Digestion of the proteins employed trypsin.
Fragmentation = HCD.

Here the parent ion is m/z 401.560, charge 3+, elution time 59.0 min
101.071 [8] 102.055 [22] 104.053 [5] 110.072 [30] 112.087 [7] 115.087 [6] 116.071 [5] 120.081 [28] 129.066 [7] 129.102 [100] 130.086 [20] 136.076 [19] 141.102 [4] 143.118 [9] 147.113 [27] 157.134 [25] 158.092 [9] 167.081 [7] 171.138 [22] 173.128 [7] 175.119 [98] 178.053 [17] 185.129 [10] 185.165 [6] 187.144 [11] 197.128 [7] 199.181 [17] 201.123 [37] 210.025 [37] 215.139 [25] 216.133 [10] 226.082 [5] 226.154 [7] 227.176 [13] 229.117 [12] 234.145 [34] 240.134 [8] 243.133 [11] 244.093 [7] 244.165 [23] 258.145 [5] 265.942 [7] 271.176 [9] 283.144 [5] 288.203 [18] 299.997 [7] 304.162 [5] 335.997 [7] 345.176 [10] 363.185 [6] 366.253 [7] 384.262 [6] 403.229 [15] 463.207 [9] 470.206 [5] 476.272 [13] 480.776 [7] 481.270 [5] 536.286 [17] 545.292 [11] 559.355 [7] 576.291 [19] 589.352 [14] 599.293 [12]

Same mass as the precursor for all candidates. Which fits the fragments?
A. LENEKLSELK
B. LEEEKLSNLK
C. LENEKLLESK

C. A count of matched b and y ions gives 6 for A, 4 for B and 8 for C.

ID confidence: 99%
Matched peaks: 102.055: imm E; 129.102: y1-H2O; 130.086: y1-NH3; 147.113: y1; 215.139: a2; 216.133: y2-H2O; 234.145: y2; 243.133: b2; 345.176: y3-H2O; 363.185: y3; 476.272: y4; 480.776: y8++; 536.286: y9-H2O++; 545.292: y9++; 589.352: y5